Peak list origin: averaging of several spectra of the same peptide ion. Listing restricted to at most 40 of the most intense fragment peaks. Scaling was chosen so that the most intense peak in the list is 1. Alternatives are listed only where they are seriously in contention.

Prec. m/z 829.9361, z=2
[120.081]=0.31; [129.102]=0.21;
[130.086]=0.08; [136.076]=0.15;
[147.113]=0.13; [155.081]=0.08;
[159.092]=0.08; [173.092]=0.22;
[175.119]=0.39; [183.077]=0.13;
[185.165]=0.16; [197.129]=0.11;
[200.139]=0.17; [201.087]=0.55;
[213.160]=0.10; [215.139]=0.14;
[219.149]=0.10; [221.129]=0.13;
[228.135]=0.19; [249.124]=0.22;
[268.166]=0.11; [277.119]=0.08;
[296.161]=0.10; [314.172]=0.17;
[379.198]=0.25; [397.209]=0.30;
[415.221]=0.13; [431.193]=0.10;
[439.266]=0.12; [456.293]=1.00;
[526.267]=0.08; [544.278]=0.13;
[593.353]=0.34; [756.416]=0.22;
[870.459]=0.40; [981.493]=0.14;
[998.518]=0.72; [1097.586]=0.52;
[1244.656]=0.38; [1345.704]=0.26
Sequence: EALTFVQNYHPALR, probability 99%
Modifications: none
Elemental formula: C76H115N21O21
Calculated monoisotopic mass: 1657.8576 Da
Identified fragments: 175.119 y_1 | 456.293 y_4 | 593.353 y_5 | 756.416 y_6 | 870.459 y_7 | 998.518 y_8 | 1097.586 y_9 | 1244.656 y_10 | 1345.704 y_11 | 201.087 b_2 | 314.172 b_3 | 415.221 b_4 | 439.266 y_4-17 | 981.493 y_8-17 | 183.077 b_2-18 | 296.161 b_3-18 | 397.209 b_4-18 | 544.278 b_5-18 | 173.092 a_2 | 197.129 int LT-18 | 200.139 int VQ-28 | 215.139 int LT | 221.129 int TF-28 | 228.135 int VQ | 249.124 int TF | 120.081 Imm-F | 136.076 Imm-Y

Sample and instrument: The sample was obtained from Escherichia coli. Fragmentation | HCD.